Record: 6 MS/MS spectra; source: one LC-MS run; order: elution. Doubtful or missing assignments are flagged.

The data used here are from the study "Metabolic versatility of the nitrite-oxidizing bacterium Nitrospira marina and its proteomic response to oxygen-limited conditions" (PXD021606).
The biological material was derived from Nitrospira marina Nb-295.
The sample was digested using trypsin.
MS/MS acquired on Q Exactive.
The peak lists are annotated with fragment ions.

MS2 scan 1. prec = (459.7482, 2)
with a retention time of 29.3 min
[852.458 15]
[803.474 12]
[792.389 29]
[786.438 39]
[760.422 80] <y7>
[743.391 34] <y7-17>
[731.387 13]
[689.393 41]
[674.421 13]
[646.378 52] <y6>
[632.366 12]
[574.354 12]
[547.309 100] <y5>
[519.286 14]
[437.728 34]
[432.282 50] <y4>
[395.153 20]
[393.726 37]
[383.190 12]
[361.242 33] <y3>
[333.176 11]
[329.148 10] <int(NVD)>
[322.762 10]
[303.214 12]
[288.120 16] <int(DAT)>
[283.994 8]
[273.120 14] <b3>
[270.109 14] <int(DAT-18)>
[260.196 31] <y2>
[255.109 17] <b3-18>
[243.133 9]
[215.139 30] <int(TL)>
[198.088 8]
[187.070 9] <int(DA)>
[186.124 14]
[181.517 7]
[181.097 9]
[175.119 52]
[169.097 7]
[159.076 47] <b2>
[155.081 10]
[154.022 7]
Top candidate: GTNVDATLK [strong]
Measured neutral mass: 917.482 Da; Order not fixed by the main ion series: G1-T2, L8-K9

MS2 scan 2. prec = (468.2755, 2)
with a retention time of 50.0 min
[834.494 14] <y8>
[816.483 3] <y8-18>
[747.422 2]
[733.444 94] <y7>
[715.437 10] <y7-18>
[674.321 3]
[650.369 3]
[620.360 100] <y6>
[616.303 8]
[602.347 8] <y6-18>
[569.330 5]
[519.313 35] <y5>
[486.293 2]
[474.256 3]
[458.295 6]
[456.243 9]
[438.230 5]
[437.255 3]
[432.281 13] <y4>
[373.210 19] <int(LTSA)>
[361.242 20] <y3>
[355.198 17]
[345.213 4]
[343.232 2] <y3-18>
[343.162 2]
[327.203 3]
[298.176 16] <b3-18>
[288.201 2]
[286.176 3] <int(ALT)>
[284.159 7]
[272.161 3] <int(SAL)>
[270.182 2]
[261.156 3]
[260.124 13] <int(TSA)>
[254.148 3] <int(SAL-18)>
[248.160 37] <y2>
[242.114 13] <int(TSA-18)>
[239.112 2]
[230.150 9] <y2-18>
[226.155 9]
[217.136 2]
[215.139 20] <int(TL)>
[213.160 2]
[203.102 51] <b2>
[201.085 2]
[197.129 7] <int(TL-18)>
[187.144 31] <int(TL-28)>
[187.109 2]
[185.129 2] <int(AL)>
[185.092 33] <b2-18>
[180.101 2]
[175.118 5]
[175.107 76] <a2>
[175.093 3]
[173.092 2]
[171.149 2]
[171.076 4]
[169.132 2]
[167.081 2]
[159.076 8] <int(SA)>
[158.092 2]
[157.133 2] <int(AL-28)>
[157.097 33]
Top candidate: TTLTSALTK [very strong]
Measured neutral mass: 934.536 Da; Order not fixed by the main ion series: T8-K9

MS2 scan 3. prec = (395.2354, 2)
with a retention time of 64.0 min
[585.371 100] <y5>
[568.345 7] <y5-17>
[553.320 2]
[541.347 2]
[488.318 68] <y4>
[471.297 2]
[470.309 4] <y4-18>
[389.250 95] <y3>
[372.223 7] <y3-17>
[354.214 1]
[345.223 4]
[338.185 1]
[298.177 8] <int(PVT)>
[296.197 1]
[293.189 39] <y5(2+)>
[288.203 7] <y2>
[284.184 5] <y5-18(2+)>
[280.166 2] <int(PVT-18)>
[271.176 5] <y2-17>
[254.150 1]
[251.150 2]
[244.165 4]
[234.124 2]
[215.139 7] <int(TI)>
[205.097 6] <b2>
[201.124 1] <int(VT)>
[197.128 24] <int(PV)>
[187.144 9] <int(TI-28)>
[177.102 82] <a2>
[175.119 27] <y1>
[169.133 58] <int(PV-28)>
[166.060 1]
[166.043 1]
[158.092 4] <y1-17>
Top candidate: GFPVTIR [strong]
Measured neutral mass: 788.456 Da; Order not fixed by the main ion series: G1-F2

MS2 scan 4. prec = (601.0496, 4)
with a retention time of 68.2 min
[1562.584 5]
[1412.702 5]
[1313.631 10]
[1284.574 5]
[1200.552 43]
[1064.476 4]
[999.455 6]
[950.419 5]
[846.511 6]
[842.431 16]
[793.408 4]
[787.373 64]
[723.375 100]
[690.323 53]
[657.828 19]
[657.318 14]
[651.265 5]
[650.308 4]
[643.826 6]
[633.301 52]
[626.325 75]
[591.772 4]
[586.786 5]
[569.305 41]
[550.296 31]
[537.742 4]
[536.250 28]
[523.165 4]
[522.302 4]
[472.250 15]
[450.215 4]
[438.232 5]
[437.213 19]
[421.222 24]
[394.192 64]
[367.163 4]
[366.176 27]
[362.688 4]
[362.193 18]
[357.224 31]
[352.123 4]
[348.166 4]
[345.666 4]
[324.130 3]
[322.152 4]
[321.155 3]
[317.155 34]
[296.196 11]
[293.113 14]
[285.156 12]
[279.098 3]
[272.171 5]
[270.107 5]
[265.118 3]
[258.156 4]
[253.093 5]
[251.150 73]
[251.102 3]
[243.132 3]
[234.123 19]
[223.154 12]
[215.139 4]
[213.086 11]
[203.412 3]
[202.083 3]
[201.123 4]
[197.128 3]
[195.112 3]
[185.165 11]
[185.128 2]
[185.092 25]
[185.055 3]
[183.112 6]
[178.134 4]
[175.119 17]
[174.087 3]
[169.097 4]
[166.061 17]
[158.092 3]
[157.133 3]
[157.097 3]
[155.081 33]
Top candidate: no peptide assigned
Measured neutral mass: 2400.169 Da

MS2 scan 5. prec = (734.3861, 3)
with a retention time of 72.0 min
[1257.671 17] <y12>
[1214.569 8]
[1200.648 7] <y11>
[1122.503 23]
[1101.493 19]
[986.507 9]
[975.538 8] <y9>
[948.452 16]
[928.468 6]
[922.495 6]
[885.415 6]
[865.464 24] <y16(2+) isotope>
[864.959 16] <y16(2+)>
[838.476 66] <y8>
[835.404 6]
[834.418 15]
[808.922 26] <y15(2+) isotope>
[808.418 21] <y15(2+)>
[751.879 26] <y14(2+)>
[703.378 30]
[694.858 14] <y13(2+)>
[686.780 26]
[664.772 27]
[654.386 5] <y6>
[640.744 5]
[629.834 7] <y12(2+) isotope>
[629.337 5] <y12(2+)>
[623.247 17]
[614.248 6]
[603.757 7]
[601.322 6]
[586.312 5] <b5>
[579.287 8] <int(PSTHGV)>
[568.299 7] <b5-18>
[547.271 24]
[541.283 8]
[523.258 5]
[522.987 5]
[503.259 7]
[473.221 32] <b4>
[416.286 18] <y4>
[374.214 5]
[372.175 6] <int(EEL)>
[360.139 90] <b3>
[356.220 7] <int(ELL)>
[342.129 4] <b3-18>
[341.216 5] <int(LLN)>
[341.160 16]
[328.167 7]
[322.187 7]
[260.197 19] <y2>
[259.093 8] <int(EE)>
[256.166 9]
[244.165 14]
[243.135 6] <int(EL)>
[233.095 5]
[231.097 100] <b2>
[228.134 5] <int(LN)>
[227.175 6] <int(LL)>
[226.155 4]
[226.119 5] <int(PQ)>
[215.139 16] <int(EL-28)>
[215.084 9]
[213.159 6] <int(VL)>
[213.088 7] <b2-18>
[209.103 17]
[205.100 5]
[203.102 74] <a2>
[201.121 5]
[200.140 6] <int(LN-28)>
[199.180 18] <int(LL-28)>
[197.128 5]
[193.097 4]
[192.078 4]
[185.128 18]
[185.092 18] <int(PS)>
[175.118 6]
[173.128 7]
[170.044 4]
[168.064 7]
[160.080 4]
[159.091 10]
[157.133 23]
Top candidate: TEELLLNMGPQHPSTHGVLK [very strong]
Measured neutral mass: 2200.136 Da; Order not fixed by the main ion series: T1-E2, P10-Q11, P13-S14, T15-H16, G17-V18, L19-K20

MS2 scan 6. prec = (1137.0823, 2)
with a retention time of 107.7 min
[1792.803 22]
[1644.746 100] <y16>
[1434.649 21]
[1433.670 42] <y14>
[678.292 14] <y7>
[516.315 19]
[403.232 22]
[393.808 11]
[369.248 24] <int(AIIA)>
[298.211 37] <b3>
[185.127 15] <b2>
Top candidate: LAIIAFPNPEDTITVGTAGC[+57.0215]GR [weak]
Measured neutral mass: 2272.150 Da